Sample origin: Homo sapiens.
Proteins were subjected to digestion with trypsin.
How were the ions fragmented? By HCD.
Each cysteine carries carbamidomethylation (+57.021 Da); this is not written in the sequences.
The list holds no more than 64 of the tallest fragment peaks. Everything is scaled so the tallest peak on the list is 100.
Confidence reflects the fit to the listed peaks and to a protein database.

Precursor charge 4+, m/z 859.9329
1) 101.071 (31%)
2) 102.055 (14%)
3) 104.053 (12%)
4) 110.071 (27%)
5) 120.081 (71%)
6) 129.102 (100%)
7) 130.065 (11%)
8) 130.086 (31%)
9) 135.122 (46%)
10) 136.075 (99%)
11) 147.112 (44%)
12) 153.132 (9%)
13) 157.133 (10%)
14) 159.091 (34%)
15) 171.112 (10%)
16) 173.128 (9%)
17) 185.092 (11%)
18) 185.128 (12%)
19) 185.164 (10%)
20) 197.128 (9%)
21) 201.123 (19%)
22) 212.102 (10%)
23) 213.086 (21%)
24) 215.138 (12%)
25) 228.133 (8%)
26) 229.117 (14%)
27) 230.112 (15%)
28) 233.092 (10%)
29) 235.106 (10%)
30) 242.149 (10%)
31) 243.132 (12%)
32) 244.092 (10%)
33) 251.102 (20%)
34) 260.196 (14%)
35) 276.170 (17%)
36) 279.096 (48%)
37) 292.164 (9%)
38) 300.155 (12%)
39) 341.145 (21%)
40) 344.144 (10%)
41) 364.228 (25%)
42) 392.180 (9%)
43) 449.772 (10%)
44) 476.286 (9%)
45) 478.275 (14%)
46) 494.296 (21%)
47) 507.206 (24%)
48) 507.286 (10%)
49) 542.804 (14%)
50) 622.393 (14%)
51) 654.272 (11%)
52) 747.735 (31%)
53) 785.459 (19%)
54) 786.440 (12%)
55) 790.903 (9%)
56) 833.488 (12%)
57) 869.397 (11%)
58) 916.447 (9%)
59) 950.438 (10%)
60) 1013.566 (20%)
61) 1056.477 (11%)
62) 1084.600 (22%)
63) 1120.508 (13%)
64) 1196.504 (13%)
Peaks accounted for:
* 101.071 = immonium Q
* 120.081 = immonium F
* 129.102 = y1-H2O
* 130.086 = y1-NH3
* 136.075 = immonium Y
* 147.112 = y1
* 157.133 = internal-LA-CO
* 173.128 = internal-IS-CO
* 185.092 = internal-SP
* 185.128 = internal-LA
* 201.123 = internal-IS
* 213.086 = internal-PD
* 229.117 = internal-DL
* 235.106 = internal-SF
* 242.149 = internal-QL
* 244.092 = internal-DQ
* 251.102 = a2
* 260.196 = y2
* 276.170 = internal-FK
* 279.096 = b2
* 292.164 = internal-YK
* 300.155 = internal-LAD
* 341.145 = internal-PDQ
* 344.144 = internal-DLD
* 392.180 = b3
* 449.772 = y7^2+
* 476.286 = y4-H2O
* 494.296 = y4
* 507.206 = b4
* 507.286 = y8^2+
* 542.804 = y9^2+
* 622.393 = y5
* 654.272 = b5
* 747.735 = y19^3+
* 785.459 = y6
* 869.397 = b7
* 950.438 = b16^2+
* 1013.566 = y8
* 1056.477 = b18^2+
* 1084.600 = y9
* 1120.508 = b19^2+
* 1196.504 = b10
Proposed sequence: YDLDFKSPDDPSRYISPDQLADLYKSFIK (99%)
PTMs: none | Theoretical neutral mass: 3435.6875 Da | Backbone bonds with an ion: 17 of 28 | Source protein: Alpha-enolase (ENO1, P06733) | Residues: 257-285 | Taxon: Homo sapiens | Precursor neutral mass: 3435.702 Da | Stretches of unproven order: Y1-D2, K6-S7, P8-D10, P11-S16, P17-D18, S26-F27